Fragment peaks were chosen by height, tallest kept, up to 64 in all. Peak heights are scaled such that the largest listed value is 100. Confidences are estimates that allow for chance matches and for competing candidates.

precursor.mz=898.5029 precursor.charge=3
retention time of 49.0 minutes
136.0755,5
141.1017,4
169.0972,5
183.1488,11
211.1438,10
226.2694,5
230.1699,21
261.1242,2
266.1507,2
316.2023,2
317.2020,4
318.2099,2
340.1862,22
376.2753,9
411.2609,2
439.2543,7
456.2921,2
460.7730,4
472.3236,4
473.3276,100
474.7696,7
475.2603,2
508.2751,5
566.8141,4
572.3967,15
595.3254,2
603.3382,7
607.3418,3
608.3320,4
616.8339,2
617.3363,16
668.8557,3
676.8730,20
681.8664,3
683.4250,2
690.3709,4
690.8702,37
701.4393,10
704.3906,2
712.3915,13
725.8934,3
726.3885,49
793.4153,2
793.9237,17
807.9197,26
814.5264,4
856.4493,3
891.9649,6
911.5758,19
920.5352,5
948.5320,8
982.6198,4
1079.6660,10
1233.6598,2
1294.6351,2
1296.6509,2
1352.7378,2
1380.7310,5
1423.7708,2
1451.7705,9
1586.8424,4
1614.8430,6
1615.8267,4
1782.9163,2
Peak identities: [(136.08, "immonium Y"), (141.10, "internal PA-CO"), (169.10, "internal PA"), (183.15, "internal PL-CO"), (211.14, "internal PL"), (230.17, "whole tag"), (261.12, "internal YP"), (266.15, "internal PAP"), (317.20, "b1"), (340.19, "internal PLE"), (376.28, "y1"), (439.25, "internal PLEV"), (456.29, "y6++"), (473.33, "y2"), (474.77, "b4++"), (508.28, "internal PAPLE"), (566.81, "b6++"), (572.40, "y3"), (607.34, "internal PAPLEV"), (608.33, "b7-H2O++"), (617.34, "b7++"), (681.87, "b8-H2O++"), (683.43, "y4-H2O"), (690.87, "b8++"), (701.44, "y4"), (726.39, "b9++"), (807.92, "b10++"), (814.53, "y5"), (856.45, "b11++"), (891.96, "b12++"), (911.58, "y6"), (920.54, "a4"), (948.53, "b4"), (982.62, "y7"), (1079.67, "y8"), (1233.66, "b7"), (1352.74, "a8"), (1380.73, "b8"), (1423.77, "a9"), (1451.77, "b9"), (1586.84, "a10"), (1614.84, "b10"), (1782.92, "b12")]
Potential peptides:
  (+229.16)-SNC(+57.02)K(+229.16)PSTFAYPAPLEVPK(+229.16) | confident, 99%
Precursor error: +0.1 ppm
Cleavages seen: 14 of 17
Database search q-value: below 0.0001
Source protein: 26S proteasome non-ATPase regulatory subunit 1 (PSMD1, Q99460)
Taxon: Homo sapiens
Order taken from the database: N2-K4, P5-S6

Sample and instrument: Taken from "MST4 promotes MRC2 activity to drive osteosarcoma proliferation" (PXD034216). The origin of the sample is Homo sapiens. The sample: strain: SaOS-2; material: osteosarcoma cells; tmt mix: MST4 overexpression and empty vector control, three replicates each. Digestion enzyme: trypsin. Peptides were fragmented with HCD and the spectra were recorded on Orbitrap Fusion.